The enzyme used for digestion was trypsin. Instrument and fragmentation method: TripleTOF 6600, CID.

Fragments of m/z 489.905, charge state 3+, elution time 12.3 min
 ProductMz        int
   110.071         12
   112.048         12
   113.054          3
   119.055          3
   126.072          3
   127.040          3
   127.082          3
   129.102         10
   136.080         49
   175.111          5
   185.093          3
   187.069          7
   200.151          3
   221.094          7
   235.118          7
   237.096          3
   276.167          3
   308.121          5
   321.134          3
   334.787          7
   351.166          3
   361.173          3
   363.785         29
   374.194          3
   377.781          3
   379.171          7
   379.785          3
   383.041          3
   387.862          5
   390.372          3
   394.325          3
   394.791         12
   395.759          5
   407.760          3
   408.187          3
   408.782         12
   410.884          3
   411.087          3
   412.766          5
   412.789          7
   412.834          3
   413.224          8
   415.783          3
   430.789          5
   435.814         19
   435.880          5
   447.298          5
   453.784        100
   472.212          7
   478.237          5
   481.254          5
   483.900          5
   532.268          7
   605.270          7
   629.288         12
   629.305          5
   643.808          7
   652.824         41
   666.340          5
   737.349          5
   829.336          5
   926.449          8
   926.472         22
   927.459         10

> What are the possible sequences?
YGSPHPTVTDHTR
Confidence: 99%

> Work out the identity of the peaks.
276.167  y2 +TR
413.224  y3 +H
629.305  y5 +TD
926.472  y8 +PTV
532.268  y9 2+ +H
652.824  y12 2+ +GSP
221.094  b2 +YG
308.121  b3 +S
643.808  y12-H2O 2+
483.900  p-H2O 3+
379.171  internal GSPH
110.071  H immonium

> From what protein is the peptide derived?
mitochondrial processing peptidase (G4B88_027337, A0A7J6HQN3), residues 80 to 92 (not unique: other genes encoding it, 3).

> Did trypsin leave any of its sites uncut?
No, none.